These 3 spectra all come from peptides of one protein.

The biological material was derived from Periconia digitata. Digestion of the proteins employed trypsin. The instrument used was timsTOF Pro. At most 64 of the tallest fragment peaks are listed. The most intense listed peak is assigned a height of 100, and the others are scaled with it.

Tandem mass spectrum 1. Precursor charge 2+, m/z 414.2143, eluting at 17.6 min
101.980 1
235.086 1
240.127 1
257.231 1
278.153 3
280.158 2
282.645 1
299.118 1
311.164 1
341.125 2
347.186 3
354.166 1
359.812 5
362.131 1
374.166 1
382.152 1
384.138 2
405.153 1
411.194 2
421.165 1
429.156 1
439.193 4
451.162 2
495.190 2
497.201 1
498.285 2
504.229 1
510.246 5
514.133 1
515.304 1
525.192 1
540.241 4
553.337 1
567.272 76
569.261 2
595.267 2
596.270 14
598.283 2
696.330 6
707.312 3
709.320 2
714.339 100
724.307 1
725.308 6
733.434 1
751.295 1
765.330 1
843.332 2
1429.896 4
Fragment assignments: y3 +AEK at 347.186, y4 +Y at 510.246, y5 +G at 567.272, y6 +F at 714.339, y6-H2O at 696.330
Possible identities:
1) IFGYAEK [highly likely, 90%]

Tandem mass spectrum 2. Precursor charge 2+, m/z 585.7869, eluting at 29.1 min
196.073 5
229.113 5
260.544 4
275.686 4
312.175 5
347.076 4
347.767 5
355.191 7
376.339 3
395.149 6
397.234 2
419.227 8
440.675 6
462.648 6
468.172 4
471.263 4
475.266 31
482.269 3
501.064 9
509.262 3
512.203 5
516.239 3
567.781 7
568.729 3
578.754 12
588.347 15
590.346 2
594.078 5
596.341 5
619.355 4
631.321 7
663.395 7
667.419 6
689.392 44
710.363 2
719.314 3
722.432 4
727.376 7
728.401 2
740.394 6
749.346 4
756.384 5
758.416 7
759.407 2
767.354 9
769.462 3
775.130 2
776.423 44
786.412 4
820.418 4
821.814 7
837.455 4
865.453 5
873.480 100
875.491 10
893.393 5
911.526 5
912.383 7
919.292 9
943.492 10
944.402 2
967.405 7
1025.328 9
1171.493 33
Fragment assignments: y4 at 475.266, y5 +I at 588.347, y6 +T at 689.392, y7 +S at 776.423, y8 +P at 873.480, b4 at 395.149, b8 at 767.354, y7-H2O at 758.416, y7-NH3 at 759.407, b8-H2O at 749.346
Possible identities:
1) [-17.0265]-QGEPSTIAWAK [almost certain, 99%]

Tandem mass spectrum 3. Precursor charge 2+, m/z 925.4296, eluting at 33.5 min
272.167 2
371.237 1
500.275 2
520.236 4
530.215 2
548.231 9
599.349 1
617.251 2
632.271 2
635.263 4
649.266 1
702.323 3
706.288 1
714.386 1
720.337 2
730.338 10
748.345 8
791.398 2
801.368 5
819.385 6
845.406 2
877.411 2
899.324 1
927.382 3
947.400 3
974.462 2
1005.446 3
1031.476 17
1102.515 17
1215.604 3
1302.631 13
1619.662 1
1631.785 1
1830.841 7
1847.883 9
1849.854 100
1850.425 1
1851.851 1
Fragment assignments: y2 +PR at 272.167, y3 +V at 371.237, y4 +E at 500.275, y5 +V at 599.349, y7 +DM at 845.406, y8 +E at 974.462, y9 +G at 1031.476, y10 +A at 1102.515, y11 +I at 1215.604, y12 +S at 1302.631, b5 at 548.231, b6 +S at 635.263, b7 +I at 748.345, b8 +A at 819.385, b10 +GE at 1005.446, b5-H2O at 530.215, b6-H2O at 617.251, b7-H2O at 730.338, b8-H2O at 801.368, a5 at 520.236, precursor at 1849.854
Possible identities:
1) FADDVSIAGEDMVEVPR [almost certain, 99%]

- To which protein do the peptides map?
  NAD-dependent epimerase/dehydratase domain-containing protein (PDIGIT_LOCUS13286, A0A9W4XW06).

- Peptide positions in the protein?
  QGEPSTIAWAK (218-228), IFGYAEK (273-279), FADDVSIAGEDMVEVPR (298-314).

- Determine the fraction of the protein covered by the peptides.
  Of the 345 residues in the protein, the peptides cover 35, or 10%.